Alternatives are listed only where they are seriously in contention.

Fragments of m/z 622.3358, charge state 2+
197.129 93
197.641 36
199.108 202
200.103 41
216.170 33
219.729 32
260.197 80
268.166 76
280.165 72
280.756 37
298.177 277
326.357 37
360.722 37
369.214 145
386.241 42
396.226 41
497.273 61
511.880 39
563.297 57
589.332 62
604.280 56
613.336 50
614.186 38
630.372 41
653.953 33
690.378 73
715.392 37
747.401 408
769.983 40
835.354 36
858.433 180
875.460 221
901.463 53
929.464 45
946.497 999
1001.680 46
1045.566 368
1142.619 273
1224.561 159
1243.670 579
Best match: TPVAQGTNSQLK
Confidence in the match: 0.99
Formula: C52H90N16O19 | Share of listed intensity explained: 84% | Bond coverage: 8 of 11 | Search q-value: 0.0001 | Species: Saccharomyces cerevisiae | Precursor neutral mass: 1242.657 Da
Matched peaks:
197.129 93 internal-PV
197.641 36 ?
199.108 202 b2+
200.103 41 internal-AQ
216.170 33 ?
219.729 32 ?
260.197 80 y2+
268.166 76 internal-PVA
280.165 72 b3-H2O+
280.756 37 ?
298.177 277 b3+
326.357 37 ?
360.722 37 ?
369.214 145 b4+
386.241 42 ?
396.226 41 internal-PVAQ
497.273 61 b5+
511.880 39 ?
563.297 57 y11-NH3++
589.332 62 y5+
604.280 56 ?
613.336 50 parent-H2O++
614.186 38 ?
630.372 41 ?
653.953 33 ?
690.378 73 y6+
715.392 37 ?
747.401 408 y7+
769.983 40 ?
835.354 36 ?
858.433 180 y8-NH3+
875.460 221 y8+
901.463 53 ?
929.464 45 y9-NH3+
946.497 999 y9+
1001.680 46 ?
1045.566 368 y10+
1142.619 273 y11+
1224.561 159 ?
1243.670 579 parent+

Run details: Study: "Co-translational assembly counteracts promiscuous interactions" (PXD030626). Sample source (organism): Saccharomyces cerevisiae. Sample conditions: material: affinity pull-down eluate. Proteins were subjected to digestion with trypsin. The experiment used Orbitrap Fusion Lumos as its mass spectrometer. Fragment m/z values are singly charged equivalents where a charge could be assigned, and as recorded otherwise.